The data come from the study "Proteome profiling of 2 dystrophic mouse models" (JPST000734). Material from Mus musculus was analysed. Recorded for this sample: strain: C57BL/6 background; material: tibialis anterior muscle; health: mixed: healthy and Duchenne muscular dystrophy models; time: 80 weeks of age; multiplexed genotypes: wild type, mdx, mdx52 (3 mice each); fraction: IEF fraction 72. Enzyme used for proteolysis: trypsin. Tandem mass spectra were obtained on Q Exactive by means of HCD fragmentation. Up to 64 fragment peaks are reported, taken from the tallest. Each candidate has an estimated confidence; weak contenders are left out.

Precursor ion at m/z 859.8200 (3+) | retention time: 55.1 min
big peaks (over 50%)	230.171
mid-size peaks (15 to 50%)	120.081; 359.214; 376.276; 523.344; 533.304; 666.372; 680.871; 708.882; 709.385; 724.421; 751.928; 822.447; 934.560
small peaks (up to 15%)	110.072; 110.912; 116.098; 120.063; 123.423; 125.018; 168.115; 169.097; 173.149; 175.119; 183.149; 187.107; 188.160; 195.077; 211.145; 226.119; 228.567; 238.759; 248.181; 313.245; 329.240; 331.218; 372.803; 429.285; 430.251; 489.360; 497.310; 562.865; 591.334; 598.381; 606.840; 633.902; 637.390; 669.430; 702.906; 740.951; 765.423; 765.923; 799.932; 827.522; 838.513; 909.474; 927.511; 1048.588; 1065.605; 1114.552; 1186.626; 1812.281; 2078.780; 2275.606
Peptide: (tmt)-EAYK(tmt)DFFGINPISNFK(tmt)
Match confidence: almost certain
Runners-up: none close
Modified residues: a TMT 6/10/11-plex tag on the N-terminus, a TMT 6/10/11-plex tag on K4 and a TMT 6/10/11-plex tag on K16
Theoretical neutral mass: 2576.4247 Da
Error: +5.2 ppm
Explained intensity: 69%
Bond coverage: 11 of 15
Protein match: Sarcalumenin (Srl, Q7TQ48)
Position in protein: 398-413
Peaks accounted for: 120.081: imm. F; 183.149: internal PI-CO; 211.145: internal PI; 230.171: tag ion; 331.218: a1; 359.214: b1; 376.276: y1; 430.251: b2; 523.344: y2; 533.304: b5^2; 606.840: b6^2; 637.390: y3; 708.882: b8^2; 709.385: b8^2 isotope; 724.421: y4; 765.423: b9^2; 765.923: b9^2 isotope; 822.447: b10^2; 927.511: b12^2; 934.560: y6; 1048.588: y7; 1065.605: b5